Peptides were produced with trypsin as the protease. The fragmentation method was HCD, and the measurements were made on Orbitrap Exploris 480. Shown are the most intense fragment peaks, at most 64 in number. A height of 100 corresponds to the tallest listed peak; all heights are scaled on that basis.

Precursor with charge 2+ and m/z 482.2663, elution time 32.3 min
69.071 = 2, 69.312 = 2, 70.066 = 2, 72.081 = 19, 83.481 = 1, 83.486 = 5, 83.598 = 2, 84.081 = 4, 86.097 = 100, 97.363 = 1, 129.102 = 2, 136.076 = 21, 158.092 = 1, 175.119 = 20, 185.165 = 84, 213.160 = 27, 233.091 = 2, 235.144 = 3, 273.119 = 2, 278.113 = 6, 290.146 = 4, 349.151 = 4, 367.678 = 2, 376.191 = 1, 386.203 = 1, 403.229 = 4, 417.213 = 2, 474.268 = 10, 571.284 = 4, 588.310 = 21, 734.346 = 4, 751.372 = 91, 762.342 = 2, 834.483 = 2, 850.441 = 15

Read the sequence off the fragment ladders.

Precursor record: m/z 482.2663 | charge 2+ | neutral mass 962.518 Da.

y ladder (C-terminus first), start = water + proton (19.018):
y1 175.119: +156.101 = R
y2 290.146: +115.027 = D
y3 403.229: +113.083 = L/I
y4 474.268: +71.039 = A
y5 588.310: +114.042 = N
y6 751.372: +163.062 = Y
y7 850.441: +99.069 = V
Remaining mass between the last y ion and MH+: 113.08 = L/I

The peptide comes out as IVYNALDR, calculated mass 962.519 Da. Caveat: nothing in these steps tells L from I.

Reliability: 99%
Peaks accounted for: 86.097 is immonium L/I; 751.372 is y6+; 185.165 is a2+; 213.160 is b2+; 136.076 is immonium Y; 588.310 is y5+; 175.119 is y1+; 72.081 is immonium V; 850.441 is y7+; 474.268 is y4+; 278.113 is internal YN; 349.151 is internal YNA; 734.346 is y6-NH3+; 403.229 is y3+; 571.284 is y5-NH3+; 290.146 is y2+; 273.119 is y2-NH3+; 367.678 is y6-NH3++; 417.213 is y7-NH3++; 376.191 is y6++; 386.203 is y3-NH3+; 158.092 is y1-NH3+